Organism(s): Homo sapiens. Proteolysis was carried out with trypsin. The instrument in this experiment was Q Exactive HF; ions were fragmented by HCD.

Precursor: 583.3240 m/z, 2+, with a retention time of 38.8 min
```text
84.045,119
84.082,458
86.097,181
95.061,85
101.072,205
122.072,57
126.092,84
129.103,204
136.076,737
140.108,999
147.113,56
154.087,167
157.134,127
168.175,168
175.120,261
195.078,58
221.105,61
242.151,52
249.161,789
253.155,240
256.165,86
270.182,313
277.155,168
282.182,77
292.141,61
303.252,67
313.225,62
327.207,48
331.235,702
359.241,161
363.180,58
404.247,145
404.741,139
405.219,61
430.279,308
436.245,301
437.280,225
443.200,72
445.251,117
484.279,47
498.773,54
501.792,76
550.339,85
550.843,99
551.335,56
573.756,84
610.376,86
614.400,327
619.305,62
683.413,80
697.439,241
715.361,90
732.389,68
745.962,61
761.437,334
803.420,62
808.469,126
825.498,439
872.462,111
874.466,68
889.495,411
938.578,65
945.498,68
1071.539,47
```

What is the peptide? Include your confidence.
YLQM(+15.99)K(+56.03)AK(+56.03)R
Estimated confidence: strong, 90%
Alternative assignments: none in contention

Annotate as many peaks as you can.
84.045 Imm-Q-17 | 86.097 Imm-L/I | 101.072 Imm-Q | 136.076 Imm-Y | 175.120 y1 | 249.161 a2 | 277.155 b2 | 359.241 y2 | 405.219 b3 | 430.279 y3 | 445.251 y6(2+) | 501.792 y7(2+) | 614.400 y4 | 697.439 y5-64 | 761.437 y5 | 825.498 y6-64 | 872.462 y6-17 | 889.495 y6 | 938.578 y7-64

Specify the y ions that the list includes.
y1, y2, y3, y4, y5, y6 and y7.

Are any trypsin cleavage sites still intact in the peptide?
Missed cleavages: none.

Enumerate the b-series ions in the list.
b2 and b3.

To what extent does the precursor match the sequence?
The m/z calculates to 583.3235, so the error is +0.8 ppm.